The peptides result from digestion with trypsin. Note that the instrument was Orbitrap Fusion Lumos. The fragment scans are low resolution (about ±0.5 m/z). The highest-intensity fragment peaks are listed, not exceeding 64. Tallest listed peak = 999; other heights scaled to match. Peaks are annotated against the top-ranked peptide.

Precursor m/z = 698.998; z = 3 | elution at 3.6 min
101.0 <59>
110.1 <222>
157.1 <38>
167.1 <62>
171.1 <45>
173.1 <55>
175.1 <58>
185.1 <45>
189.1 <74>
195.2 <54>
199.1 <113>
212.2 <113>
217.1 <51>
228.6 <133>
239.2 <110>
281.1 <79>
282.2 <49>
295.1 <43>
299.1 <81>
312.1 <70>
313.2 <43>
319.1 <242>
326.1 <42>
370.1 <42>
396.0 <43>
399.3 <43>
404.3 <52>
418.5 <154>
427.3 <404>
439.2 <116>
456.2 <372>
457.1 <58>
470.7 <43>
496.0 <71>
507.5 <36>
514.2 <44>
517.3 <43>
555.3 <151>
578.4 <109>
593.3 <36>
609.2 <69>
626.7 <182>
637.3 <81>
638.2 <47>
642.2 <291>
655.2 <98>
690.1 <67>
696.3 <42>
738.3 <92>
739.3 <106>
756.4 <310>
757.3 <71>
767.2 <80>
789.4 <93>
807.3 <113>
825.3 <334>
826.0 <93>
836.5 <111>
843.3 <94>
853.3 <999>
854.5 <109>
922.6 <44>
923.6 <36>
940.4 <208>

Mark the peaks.
y1 +R at 175.1 | y3 +GS at 319.1 | y4 +H at 456.2 | y4++ at 228.6 | y5 +V at 555.3 | y6 +S at 642.2 | y8 +PN at 853.3 | y8++ at 427.3 | y12++ at 626.7 | y15++ +HTS at 789.4 | b2 +ES at 217.1 | b6 at 655.2 | b8 +TS at 843.3 | b10++ +PS at 514.2 | y1-H2O at 157.1 | y4-NH3 at 439.2 | b2-H2O at 199.1 | b3-H2O at 312.1 | b6-H2O at 637.3 | b8-H2O at 825.3 | a2 at 189.1 | y11++ or b11++ at 578.4 | b7-H2O or y7-H2O at 738.3 | y7-NH3 or b7-NH3 at 739.3 | y7 or b7 at 756.4 | y9 or b9 at 940.4 | imm H at 110.1 | y4 isotope at 457.1 | y8 isotope at 854.5

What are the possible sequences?
ESLSTHTSPSQSPNSVHGSR (99%)

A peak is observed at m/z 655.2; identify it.
m/z 655.2 corresponds to b6, i.e. the first 6 residues (ESLSTH), charge 1+.

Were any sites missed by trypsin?
No missed sites.

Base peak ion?
That's y8 at m/z 853.3, in other words the last 8 residues (PNSVHGSR), charge 1+.

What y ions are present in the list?
y1, y3, y4, y5, y6, y8, y12 and y15.